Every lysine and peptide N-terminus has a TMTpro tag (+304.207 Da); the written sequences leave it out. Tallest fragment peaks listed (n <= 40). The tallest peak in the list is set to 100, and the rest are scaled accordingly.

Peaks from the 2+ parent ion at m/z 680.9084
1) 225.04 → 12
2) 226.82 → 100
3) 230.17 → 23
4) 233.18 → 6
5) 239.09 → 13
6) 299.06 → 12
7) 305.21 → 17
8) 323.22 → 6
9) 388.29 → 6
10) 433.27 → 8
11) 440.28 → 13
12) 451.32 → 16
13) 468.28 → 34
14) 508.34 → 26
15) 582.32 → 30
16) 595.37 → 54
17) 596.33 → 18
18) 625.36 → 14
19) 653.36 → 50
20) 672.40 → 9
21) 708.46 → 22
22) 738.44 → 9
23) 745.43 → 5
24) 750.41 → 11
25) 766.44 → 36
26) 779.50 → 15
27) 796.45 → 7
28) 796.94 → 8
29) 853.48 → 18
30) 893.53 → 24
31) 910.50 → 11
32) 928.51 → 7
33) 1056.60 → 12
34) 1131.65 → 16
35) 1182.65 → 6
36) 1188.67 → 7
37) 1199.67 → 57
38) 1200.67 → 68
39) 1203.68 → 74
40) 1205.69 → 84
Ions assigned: 451.32 y1, 508.34 y2, 595.37 y3, 708.46 y4, 779.50 y5, 893.53 y6, 468.28 b1, 582.32 b2, 653.36 b3, 766.44 b4, 853.48 b5, 910.50 b6, 440.28 a1, 625.36 a3, 738.44 a4, 672.40 prec-NH3²⁺, 305.21 tag ion
Assignment: YNALSGK
Certainty: confident, 99%
Other possibilities: n/a
Elemental formula: C49[13C]14H103N11[15N]4O17 | Mass error: +1.1 ppm | Backbone bonds with an ion: 6 of 6 | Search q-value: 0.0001 | From protein: Organic solvent tolerance protein (Bd3337, Q6MI38) | Protein's organism: Bdellovibrio bacteriovorus | Precursor neutral mass: 1359.802 Da

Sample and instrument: Sample species: Bdellovibrio bacteriovorus HD100. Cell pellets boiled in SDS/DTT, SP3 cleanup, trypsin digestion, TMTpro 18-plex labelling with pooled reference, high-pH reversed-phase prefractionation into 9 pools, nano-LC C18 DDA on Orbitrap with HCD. The sample: strain: HD100 and K-12 MG1655; material: cell pellet; genotype: wild type; medium: Ca/HEPES buffer. The proteins had been digested by trypsin. The spectra were recorded on Orbitrap Fusion Lumos.